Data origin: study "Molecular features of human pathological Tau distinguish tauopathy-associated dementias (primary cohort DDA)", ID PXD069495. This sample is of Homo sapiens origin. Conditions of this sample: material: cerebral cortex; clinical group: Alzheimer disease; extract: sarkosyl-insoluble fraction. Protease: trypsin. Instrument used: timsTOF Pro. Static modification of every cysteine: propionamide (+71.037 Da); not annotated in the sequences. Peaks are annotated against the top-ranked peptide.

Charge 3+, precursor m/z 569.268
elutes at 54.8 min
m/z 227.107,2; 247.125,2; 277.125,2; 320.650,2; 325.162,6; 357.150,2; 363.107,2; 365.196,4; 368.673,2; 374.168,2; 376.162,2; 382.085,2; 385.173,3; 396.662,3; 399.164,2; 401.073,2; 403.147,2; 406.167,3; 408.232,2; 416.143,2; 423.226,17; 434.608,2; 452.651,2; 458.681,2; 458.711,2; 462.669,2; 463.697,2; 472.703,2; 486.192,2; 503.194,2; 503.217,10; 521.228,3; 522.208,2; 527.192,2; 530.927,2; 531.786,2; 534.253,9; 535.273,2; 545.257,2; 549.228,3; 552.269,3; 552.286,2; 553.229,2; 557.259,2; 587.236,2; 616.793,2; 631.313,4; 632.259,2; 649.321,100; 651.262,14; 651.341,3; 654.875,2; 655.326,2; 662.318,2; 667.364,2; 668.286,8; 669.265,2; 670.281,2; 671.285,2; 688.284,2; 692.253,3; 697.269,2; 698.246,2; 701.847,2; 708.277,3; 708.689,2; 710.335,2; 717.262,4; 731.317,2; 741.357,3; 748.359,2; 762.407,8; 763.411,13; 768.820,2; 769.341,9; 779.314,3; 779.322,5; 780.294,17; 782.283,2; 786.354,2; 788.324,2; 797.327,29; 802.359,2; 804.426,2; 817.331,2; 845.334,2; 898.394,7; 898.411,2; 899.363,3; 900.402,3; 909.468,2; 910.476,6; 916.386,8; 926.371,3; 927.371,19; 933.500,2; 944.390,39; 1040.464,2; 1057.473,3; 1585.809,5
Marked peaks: 325.162 y5++; 365.196 b3; 399.164 b6++; 423.226 y3; 463.697 b7-H2O++; 472.703 b7++; 503.217 internal PEFE; 521.228 b4-H2O; 522.208 b4-NH3; 534.253 y4-H2O; 552.269 y4; 631.313 y5-H2O; 649.321 y5; 651.262 b5-NH3; 668.286 b5; 731.317 y11-NH3++; 762.407 y6; 779.314 b6-H2O; 780.294 b6-NH3; 797.327 b6; 909.468 y7; 926.371 b7-H2O; 927.371 b7-NH3; 944.390 b7; 1040.464 b8-NH3; 1057.473 b8
Plausible peptides: {"QVHCEEFIPEFEK": "high"}
Modifications: only the fixed ones
Explained intensity: 62%
Backbone bonds with an ion: 7 of 12
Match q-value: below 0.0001
Species: Homo sapiens
Stretches of unproven order: Q1-H3, C4-E5, F11-K13